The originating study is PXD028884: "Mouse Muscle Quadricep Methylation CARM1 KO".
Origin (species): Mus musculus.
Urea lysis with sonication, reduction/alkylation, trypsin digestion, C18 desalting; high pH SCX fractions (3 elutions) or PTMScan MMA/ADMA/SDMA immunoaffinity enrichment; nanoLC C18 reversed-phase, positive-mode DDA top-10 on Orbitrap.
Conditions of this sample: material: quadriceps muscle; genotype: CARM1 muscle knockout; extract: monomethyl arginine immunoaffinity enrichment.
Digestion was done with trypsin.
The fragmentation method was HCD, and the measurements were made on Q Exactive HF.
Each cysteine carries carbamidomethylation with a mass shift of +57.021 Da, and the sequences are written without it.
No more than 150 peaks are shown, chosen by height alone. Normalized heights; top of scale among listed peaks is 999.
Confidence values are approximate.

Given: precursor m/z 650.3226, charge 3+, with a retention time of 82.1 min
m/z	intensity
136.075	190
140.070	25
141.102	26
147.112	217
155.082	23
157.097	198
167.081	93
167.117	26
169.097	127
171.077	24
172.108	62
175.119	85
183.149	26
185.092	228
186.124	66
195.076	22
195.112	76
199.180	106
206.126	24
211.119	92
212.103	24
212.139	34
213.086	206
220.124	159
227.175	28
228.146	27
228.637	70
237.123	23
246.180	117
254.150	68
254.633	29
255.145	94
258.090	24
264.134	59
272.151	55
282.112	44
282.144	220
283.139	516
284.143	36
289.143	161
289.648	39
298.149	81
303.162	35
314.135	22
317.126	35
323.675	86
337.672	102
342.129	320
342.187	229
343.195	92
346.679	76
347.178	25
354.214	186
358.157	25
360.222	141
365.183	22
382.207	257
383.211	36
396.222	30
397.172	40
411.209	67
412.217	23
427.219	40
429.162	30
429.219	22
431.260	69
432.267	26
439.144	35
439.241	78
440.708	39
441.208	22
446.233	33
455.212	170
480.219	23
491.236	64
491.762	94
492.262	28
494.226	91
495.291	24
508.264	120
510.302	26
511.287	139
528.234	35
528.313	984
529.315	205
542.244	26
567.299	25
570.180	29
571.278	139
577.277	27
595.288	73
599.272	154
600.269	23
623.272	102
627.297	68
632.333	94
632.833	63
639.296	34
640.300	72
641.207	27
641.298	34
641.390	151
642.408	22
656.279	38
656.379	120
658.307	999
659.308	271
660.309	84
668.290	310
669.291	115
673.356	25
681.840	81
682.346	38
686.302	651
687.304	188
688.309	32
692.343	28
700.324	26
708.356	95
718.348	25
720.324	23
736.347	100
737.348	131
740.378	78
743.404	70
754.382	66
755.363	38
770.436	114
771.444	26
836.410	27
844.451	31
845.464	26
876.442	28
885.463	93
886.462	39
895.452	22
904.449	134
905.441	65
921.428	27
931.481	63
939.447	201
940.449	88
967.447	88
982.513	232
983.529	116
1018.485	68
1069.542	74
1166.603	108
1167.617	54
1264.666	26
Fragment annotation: 147.11 -> y1 +K, 246.18 -> y2 +V, 360.22 -> y3 +N, 431.26 -> y4 +A, 528.31 -> y5 +P, 641.39 -> y6 +L, 770.44 -> y7 +E, 885.46 -> y8 +D, 982.51 -> y9 +P, 491.76 -> y9^2+, 1069.54 -> y10 +S, 1166.60 -> y11 +P, 632.33 -> y12^2+ +P, 228.15 -> b2 +GR(+14.02), 342.19 -> b4 +GG, 439.24 -> b5 +P, 220.12 -> b5^2+, 599.27 -> b6 +C, 686.30 -> b7 +S, 440.71 -> b9^2+ +PP, 967.45 -> b10 +S, 511.29 -> y5-NH3, 211.12 -> b2-NH3, 668.29 -> b7-H2O, 571.28 -> a6, 658.31 -> a7, 939.45 -> a10, 212.10 -> internal GGP, 264.13 -> internal SPP-H2O, 282.14 -> internal SPP, 283.14 -> internal PAN, 342.13 -> internal PDE, 358.16 -> internal DEL, 382.21 -> internal PANV, 396.22 -> internal LPAN, 397.17 -> internal PSPD, 429.16 -> internal SPDE, 455.21 -> internal PDEL, 494.23 -> internal PPSPD, 639.30 -> internal PSPDEL, 284.14 -> internal PAN 13C, 383.21 -> internal PANV 13C, 432.27 -> y4 13C, 441.21 -> b9^2+ 13C, 492.26 -> y9^2+ 13C, 529.32 -> y5 13C, 632.83 -> y12^2+ 13C, 659.31 -> a7 13C, 660.31 -> a7 13C2, 669.29 -> b7-H2O 13C, 687.30 -> b7 13C, 688.31 -> b7 13C2, 771.44 -> y7 13C, 886.46 -> y8 13C, 940.45 -> a10 13C
ID: GR(+14.02)GGPCSPPSPDELPANVK [highly likely]
Mods: methylation on R2
Elemental formula: C82H133N25O28S
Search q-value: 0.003
Organism: Mus musculus
Residues whose order the peaks leave open: G1-R2